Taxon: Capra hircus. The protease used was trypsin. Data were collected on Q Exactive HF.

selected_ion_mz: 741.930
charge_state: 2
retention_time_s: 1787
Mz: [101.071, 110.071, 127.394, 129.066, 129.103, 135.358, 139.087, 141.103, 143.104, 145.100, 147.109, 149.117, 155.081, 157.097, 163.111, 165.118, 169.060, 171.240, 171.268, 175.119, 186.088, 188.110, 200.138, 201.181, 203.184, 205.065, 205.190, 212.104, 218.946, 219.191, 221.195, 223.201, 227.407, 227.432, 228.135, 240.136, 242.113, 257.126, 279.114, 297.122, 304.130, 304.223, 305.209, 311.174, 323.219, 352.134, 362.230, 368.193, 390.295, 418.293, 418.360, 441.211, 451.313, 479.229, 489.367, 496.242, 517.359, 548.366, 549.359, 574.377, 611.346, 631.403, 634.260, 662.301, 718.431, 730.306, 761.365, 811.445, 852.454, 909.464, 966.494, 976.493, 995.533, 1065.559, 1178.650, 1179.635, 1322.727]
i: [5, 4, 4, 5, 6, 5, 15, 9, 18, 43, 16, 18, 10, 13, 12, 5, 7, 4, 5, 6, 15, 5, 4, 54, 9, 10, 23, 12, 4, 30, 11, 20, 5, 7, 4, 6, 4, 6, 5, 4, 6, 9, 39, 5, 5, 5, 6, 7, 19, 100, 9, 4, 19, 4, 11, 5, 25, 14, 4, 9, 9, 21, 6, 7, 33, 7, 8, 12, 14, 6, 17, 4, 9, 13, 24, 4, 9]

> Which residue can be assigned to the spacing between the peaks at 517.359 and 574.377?
They sit 57.018 apart, and that matches glycine (G) (residue mass 57.021).

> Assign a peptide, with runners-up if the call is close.
[iTRAQ8plex]-LVGGPGSC[Carbamidomethyl]K[iTRAQ8plex]
How sure: almost certain, 99%

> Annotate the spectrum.
mz,ion
242.113,int(PGS)
305.209,whole tag
390.295,a_1
418.293,b_1
451.313,y_1
489.367,a_2
517.359,b_2
574.377,b_3
611.346,y_2
631.403,b_4
852.454,y_5
909.464,y_6
966.494,y_7
1065.559,y_8

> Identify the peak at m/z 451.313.
What appears at m/z 451.313 is y_1, namely the last residue (K), charge 1+.

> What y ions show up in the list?
y1, y2, y5, y6, y7 and y8.

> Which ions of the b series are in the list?
b1, b2, b3 and b4.

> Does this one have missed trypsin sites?
There are none.